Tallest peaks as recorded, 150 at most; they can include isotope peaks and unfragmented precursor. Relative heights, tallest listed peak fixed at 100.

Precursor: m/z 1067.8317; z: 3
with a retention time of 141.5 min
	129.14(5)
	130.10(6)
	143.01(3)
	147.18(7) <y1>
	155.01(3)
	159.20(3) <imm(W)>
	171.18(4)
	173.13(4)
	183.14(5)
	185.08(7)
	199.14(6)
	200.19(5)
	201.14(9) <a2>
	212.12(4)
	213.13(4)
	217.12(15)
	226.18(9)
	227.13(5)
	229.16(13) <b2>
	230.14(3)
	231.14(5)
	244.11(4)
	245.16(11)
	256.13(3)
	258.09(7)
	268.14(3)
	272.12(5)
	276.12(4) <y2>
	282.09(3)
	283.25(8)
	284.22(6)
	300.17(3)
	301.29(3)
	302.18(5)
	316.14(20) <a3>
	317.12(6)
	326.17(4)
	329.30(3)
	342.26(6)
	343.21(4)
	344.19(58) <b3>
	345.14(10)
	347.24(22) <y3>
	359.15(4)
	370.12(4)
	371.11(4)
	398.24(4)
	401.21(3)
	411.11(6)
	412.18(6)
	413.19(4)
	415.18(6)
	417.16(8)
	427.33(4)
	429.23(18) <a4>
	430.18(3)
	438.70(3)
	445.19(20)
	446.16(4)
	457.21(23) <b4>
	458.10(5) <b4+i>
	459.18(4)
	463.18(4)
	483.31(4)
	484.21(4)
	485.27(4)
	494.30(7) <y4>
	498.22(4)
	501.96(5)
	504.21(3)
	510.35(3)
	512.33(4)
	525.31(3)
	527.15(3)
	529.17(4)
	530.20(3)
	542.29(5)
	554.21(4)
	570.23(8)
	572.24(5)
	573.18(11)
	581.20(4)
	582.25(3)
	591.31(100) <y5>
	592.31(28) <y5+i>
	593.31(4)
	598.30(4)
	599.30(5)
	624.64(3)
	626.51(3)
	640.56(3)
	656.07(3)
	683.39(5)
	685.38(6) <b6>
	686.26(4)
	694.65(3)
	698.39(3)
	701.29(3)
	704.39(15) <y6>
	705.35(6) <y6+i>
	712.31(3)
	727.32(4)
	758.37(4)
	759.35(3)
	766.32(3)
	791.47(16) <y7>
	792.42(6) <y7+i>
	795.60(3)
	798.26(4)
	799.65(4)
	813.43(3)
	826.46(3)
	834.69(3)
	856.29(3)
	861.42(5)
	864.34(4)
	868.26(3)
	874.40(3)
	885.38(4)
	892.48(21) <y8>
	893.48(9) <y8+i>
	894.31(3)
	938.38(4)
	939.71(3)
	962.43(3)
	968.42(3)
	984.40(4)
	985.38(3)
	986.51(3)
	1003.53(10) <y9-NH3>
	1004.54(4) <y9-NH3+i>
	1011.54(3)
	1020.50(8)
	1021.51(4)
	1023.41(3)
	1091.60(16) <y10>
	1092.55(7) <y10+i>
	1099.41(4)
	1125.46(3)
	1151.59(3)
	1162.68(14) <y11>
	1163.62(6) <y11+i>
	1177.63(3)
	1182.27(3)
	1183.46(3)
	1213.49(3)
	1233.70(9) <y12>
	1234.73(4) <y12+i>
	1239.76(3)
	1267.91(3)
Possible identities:
- IDDLLDWDGPKSDTDT[Phospho]TAAAQTSLPFAEK	very low
- IDDLLDWDGPKS[Phospho]DTDTTAAAQTSLPFAEK	very low
- IDDLLDWDGPKSDTDTT[Phospho]AAAQTSLPFAEK	very low
- IDDLLDWDGPKSDT[Phospho]DTTAAAQTSLPFAEK	very low

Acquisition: The sample was taken from Saccharomyces cerevisiae. The protease used was trypsin. Measurements were performed with Orbitrap Fusion Lumos as the instrument. Fragment m/z values are accurate only to about 0.5.